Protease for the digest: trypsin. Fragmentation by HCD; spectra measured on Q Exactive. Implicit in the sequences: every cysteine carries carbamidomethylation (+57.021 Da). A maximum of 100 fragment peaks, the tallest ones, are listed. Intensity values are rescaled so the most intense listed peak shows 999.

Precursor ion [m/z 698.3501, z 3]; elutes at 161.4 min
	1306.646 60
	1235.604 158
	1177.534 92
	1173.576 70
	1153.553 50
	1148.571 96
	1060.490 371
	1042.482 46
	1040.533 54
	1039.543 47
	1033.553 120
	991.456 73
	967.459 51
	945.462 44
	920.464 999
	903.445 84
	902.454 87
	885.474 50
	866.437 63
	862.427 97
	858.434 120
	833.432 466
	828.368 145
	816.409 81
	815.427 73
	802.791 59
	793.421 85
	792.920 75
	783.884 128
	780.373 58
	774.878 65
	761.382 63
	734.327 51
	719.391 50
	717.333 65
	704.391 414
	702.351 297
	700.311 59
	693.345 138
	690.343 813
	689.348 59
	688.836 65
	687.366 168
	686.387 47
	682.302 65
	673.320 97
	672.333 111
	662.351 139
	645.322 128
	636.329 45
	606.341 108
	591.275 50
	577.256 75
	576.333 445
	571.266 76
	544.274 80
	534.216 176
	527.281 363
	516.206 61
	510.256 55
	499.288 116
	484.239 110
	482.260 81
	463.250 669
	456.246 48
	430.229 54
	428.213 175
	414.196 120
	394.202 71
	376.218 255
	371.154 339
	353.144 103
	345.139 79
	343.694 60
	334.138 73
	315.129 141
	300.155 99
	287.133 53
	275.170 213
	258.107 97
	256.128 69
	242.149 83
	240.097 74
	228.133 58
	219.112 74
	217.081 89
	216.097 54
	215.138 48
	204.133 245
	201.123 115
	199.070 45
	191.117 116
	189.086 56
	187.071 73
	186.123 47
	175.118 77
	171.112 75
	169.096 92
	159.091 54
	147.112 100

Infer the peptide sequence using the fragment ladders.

A neutral mass of 2092.028 Da follows from the precursor at m/z 698.3501 with charge 3+.

y-ion series, C-terminus onward, starting at 19.018 (water plus a proton):
y1 147.112: +128.094 = K
y2 204.133: +57.021 = G
y3 275.170: +71.037 = A
y4 376.218: +101.048 = T
y5 463.250: +87.032 = S
y6 576.333: +113.083 = L/I
y7 704.391: +128.058 = Q
y8 833.432: +129.041 = E
y9 920.464: +87.032 = S
y10 1033.553: +113.089 = L/I
y11 1148.571: +115.018 = D
y12 1235.604: +87.033 = S
y13 1306.646: +71.042 = A
Remainder from the last y ion to MH+: 786.39 = an open gap

b ions read from the N-terminal end; the starting point is a proton (1.007):
b2 171.112: +170.105 = possibly A + V, or G + L/I
b3 300.155: +129.043 = E
b4 428.213: +128.058 = Q
b5 527.281: +99.068 = V
b6 690.343: +163.062 = Y
b8 858.434: +168.091 = possibly A + P
b9 945.462: +87.028 = S
b10 1060.490: +115.028 = D
b11 1173.576: +113.086 = L/I

b 690.343 plus y 1306.646 differs from the neutral mass plus two protons by 97.05 = P

The steps fix <170.105>EQVYPASDLSEQLSTAGK, where a mass stands for residues that they leave open. L stands for leucine or isoleucine, which have the same mass.

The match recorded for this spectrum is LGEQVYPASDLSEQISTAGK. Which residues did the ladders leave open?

- LG: calculated 170.106, observed 170.105
The whole peptide comes to 2092.032 Da, against 2092.028 measured.

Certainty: 99%
Assignments: y1 = 147.112, int(PA) = 169.096, b2 = 171.112, y2-18 = 186.123, int(GE) = 187.071, int(ST) = 189.086, int(SE-18) = 199.070, int(LS) = 201.123, y2 = 204.133, int(SE) = 217.081, int(QV) = 228.133, int(EQ-18) = 240.097, int(QI) = 242.149, int(PAS) = 256.128, int(EQ) = 258.107, y3 = 275.170, b3 = 300.155, int(GEQ) = 315.129, y7-18^2 = 343.694, int(SEQ) = 345.139, int(PASD) = 371.154, y4 = 376.218, int(GEQV) = 414.196, b4 = 428.213, int(QIST) = 430.229, y5 = 463.250, int(PASDL) = 484.239, a5 = 499.288, b5-17 = 510.256, b5 = 527.281, int(PASDLS) = 571.266, y6 = 576.333, a6 = 662.351, b6-18 = 672.333, b6-17 = 673.320, y7-18 = 686.387, y7-17 = 687.366, b6 = 690.343, y14-18^2 = 693.345, y14^2 = 702.351, y7 = 704.391, y15-18^2 = 774.878, y15^2 = 783.884, y8-18 = 815.427, y8-17 = 816.409, y8 = 833.432, b8 = 858.434, y9-18 = 902.454, y9-17 = 903.445, y9 = 920.464, b9 = 945.462, y10 = 1033.553, b10-18 = 1042.482, b10 = 1060.490, y11 = 1148.571, b11 = 1173.576, y12 = 1235.604, y13 = 1306.646